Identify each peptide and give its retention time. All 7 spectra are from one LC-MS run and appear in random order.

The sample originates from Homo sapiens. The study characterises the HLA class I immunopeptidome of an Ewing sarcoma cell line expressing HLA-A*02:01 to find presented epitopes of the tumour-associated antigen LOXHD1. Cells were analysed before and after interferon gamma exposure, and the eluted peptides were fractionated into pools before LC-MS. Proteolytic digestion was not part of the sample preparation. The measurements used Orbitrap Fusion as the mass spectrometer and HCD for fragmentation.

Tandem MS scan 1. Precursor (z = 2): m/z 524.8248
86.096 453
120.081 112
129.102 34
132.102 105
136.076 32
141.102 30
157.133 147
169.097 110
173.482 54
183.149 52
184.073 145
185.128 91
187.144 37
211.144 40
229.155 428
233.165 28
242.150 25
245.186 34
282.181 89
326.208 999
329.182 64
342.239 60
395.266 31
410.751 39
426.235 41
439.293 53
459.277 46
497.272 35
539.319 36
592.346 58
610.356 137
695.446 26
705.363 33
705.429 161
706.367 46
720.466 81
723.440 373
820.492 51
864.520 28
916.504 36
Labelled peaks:
m/z 132.102: y1 +L
m/z 229.155: y2 +P
m/z 326.208: y3 +P
m/z 439.293: y4 +L
m/z 720.466: y7 +PAL
m/z 864.520: y9 +GS
m/z 185.128: b2 +AL
m/z 242.150: b3 +G
m/z 329.182: b4 +S
m/z 426.235: b5 +P
m/z 497.272: b6 +A
m/z 610.356: b7 +L
m/z 723.440: b8 +L
m/z 820.492: b9 +P
m/z 211.144: y2-H2O
m/z 592.346: b7-H2O
m/z 705.429: b8-H2O
m/z 157.133: a2
m/z 695.446: a8
m/z 141.102: internal PA-CO
m/z 169.097: internal PA
m/z 282.181: internal PAL
m/z 395.266: internal PALL
m/z 86.096: imm(L/I)
Peptide call: ALGSPALLPPL [very high]
Eluted at 101.1 min

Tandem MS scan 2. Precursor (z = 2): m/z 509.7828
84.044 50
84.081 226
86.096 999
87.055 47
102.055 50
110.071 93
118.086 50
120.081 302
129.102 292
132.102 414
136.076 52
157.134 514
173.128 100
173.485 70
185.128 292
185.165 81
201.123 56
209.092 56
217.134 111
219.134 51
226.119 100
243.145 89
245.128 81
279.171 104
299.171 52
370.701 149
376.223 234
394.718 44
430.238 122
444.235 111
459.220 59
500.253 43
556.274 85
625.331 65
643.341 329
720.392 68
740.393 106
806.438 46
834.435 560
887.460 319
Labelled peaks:
m/z 132.102: y1 +L
m/z 279.171: y2 +F
m/z 376.223: y3 +P
m/z 720.392: y6 +KSE
m/z 834.435: y7 +N
m/z 185.128: b2 +AL
m/z 299.171: b3 +N
m/z 643.341: b6 +KSE
m/z 740.393: b7 +P
m/z 370.701: b7++
m/z 887.460: b8 +F
m/z 444.235: b8++
m/z 625.331: b6-H2O
m/z 157.134: a2
m/z 217.134: internal PF-CO
m/z 243.145: internal NK
m/z 245.128: internal PF
m/z 459.220: internal NKSE
m/z 84.044: imm(E-H2O)
m/z 84.081: imm(K-NH3)
m/z 86.096: imm(L/I)
m/z 87.055: imm(N)
m/z 102.055: imm(E)
m/z 120.081: imm(F)
Peptide call: ALNKSEPFL [very high]
Eluted at 56.1 min

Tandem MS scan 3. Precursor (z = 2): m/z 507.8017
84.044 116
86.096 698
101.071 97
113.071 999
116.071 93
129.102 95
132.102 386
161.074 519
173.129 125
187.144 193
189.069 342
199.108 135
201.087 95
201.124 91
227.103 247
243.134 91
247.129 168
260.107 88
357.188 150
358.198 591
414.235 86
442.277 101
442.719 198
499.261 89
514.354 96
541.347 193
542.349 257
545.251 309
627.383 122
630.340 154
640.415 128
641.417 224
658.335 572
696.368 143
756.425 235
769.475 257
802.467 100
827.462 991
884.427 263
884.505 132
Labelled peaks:
m/z 132.102: y1 +L
m/z 247.129: y2 +D
m/z 442.277: b4
m/z 541.347: b5 +V
m/z 640.415: b6 +V
m/z 84.044: imm(Q-NH3)
m/z 86.096: imm(L/I)
m/z 101.071: imm(Q)
Peptide call: RLTAVVQDL [very high]
Likely also present: GMAERIPEL [z=2] - b2 189.069, b3 260.107, y3 358.198, b5 545.251, y5 627.383, b6 658.335, y6 756.425, y7 827.462, b8 884.427
Eluted at 62.2 min

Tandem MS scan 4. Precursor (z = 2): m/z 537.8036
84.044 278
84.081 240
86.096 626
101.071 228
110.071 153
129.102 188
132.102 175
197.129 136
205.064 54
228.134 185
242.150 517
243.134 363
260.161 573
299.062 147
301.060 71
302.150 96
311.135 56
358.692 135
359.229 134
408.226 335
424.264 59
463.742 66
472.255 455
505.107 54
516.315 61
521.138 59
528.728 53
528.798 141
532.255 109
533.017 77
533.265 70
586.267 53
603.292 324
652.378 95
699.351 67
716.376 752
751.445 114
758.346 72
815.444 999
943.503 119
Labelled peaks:
m/z 132.102: y1 +L
m/z 260.161: y2 +Q
m/z 359.229: y3 +V
m/z 532.255: b4
m/z 603.292: b5 +A
m/z 302.150: b5++
m/z 716.376: b6 +L
m/z 358.692: b6++
m/z 815.444: b7 +V
m/z 408.226: b7++
m/z 943.503: b8 +Q
m/z 472.255: b8++
m/z 242.150: y2-H2O
m/z 243.134: y2-NH3
m/z 586.267: b5-NH3
m/z 652.378: b6-CH4SO
m/z 699.351: b6-NH3
m/z 751.445: b7-CH4SO
m/z 463.742: b8-NH3++
m/z 528.798: precursor-H2O++
m/z 228.134: internal VQ
m/z 84.044: imm(Q-NH3)
m/z 84.081: imm(K-NH3)
m/z 86.096: imm(L/I)
m/z 101.071: imm(Q)
Peptide call: KM(ox)QQALVQL [very high]
Eluted at 50.2 min

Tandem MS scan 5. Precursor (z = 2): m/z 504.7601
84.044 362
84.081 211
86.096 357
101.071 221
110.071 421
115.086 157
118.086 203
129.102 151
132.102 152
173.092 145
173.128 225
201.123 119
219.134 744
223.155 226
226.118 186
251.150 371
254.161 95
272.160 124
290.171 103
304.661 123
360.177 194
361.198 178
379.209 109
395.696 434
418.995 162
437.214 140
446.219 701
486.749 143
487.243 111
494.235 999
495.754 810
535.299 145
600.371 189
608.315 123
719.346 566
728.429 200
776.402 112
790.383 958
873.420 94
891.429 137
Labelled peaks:
m/z 118.086: y1 +V
m/z 219.134: y2 +T
m/z 290.171: y3 +A
m/z 251.150: b2 +HL
m/z 379.209: b3 +Q
m/z 494.235: b4 +D
m/z 719.346: b6 +PQ
m/z 360.177: b6++
m/z 790.383: b7 +A
m/z 395.696: b7++
m/z 891.429: b8 +T
m/z 446.219: b8++
m/z 201.123: y2-H2O
m/z 272.160: y3-H2O
m/z 361.198: b3-H2O
m/z 873.420: b8-H2O
m/z 437.214: b8-H2O++
m/z 223.155: a2
m/z 495.754: precursor-H2O++
m/z 173.092: internal AT
m/z 226.118: internal PQ
m/z 84.044: imm(Q-NH3)
m/z 86.096: imm(L/I)
m/z 101.071: imm(Q)
m/z 110.071: imm(H)
Peptide call: HLQDPQATV [very high]
Eluted at 33.2 min

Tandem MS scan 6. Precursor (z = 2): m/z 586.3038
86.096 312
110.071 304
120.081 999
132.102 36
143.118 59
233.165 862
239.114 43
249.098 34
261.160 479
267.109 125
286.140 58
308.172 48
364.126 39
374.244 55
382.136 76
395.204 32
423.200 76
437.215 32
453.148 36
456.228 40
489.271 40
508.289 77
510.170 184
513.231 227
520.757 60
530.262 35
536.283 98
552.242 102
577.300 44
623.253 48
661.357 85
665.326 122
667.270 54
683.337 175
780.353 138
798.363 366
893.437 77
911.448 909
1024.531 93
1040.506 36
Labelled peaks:
m/z 132.102: y1 +L
m/z 513.231: y4 +HED
m/z 683.337: y6 +GL
m/z 798.363: y7 +D
m/z 911.448: y8 +L
m/z 456.228: y8++
m/z 1024.531: y9 +L
m/z 261.160: b2 +FL
m/z 374.244: b3 +L
m/z 489.271: b4 +D
m/z 1040.506: b9
m/z 520.757: b9++
m/z 665.326: y6-H2O
m/z 780.353: y7-H2O
m/z 893.437: y8-H2O
m/z 233.165: a2
m/z 577.300: precursor-H2O++
m/z 239.114: internal HE-CO
m/z 249.098: internal HE-H2O
m/z 267.109: internal HE
m/z 286.140: internal LDG
m/z 308.172: internal GLH
m/z 364.126: internal HED-H2O
m/z 382.136: internal HED
m/z 423.200: internal DGLH
m/z 437.215: internal GLHE
m/z 86.096: imm(L/I)
m/z 110.071: imm(H)
m/z 120.081: imm(F)
Peptide call: FLLDGLHEDL [very high]
Likely also present: GLFTEIGPM(ox)SC [z=2] - y4 453.148, y5 510.170, y6 623.253, b6 661.357
Eluted at 88.4 min

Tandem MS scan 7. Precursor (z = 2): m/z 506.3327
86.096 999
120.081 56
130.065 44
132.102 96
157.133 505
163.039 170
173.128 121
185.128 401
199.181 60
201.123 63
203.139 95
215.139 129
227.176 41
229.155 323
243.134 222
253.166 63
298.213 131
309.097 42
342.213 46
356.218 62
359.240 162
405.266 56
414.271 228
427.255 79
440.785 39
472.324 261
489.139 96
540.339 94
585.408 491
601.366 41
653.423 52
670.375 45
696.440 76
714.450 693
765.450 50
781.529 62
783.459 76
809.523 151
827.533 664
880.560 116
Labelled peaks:
m/z 132.102: y1 +I
m/z 203.139: y2 +A
m/z 359.240: y3 +R
m/z 472.324: y4 +L
m/z 585.408: y5 +L
m/z 714.450: y6 +E
m/z 827.533: y7 +L
m/z 414.271: y7++
m/z 185.128: b2 +AL
m/z 298.213: b3 +L
m/z 427.255: b4 +E
m/z 540.339: b5 +L
m/z 653.423: b6 +L
m/z 809.523: b7 +R
m/z 405.266: b7++
m/z 880.560: b8 +A
m/z 440.785: b8++
m/z 342.213: y3-NH3
m/z 696.440: y6-H2O
m/z 157.133: a2
m/z 781.529: a7
m/z 199.181: internal LL-CO
m/z 215.139: internal LE-CO
m/z 227.176: internal LL
m/z 243.134: internal LE
m/z 356.218: internal LLE
m/z 86.096: imm(L/I)
Peptide call: ALLELLRAI [very high]
Eluted at 102.6 min